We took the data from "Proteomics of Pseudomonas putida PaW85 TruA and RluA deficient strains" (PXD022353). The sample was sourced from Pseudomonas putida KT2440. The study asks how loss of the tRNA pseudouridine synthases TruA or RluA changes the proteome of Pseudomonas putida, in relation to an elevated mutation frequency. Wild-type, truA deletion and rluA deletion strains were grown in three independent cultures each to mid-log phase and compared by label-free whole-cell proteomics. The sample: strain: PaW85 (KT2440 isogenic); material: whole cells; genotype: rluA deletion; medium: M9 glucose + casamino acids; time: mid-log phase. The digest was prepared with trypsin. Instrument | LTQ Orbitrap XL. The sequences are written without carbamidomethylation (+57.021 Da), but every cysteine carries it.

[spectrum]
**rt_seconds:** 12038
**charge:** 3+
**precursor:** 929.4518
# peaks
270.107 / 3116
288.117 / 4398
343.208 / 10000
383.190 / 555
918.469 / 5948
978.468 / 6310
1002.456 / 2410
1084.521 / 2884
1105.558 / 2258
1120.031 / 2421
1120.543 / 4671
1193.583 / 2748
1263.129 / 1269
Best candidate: ADTLFASNMPYADIGLKPYPYDPAR (90%)
Mods: none | Chemical formula: C128H188N30O38S | Precursor error: -3.1 ppm | Explained intensity: 78% | Bond coverage: 7 of 24 | Protein match: Nickel ABC transporter periplasmic binding protein (nikA, Q88HL4) | Location: 311-335 | Protein's organism: Pseudomonas putida | Residues the ladder does not order: A1-T3, S7-M9, P10-K17, P18-D22, P23-R25
Ions assigned: 270.107 b3-H2O, 288.117 b3, 343.208 y3, 383.190 b4-H2O, 918.469 y16^2, 978.468 y8, 1084.521 y19^2, 1120.031 y20^2, 1193.583 y21^2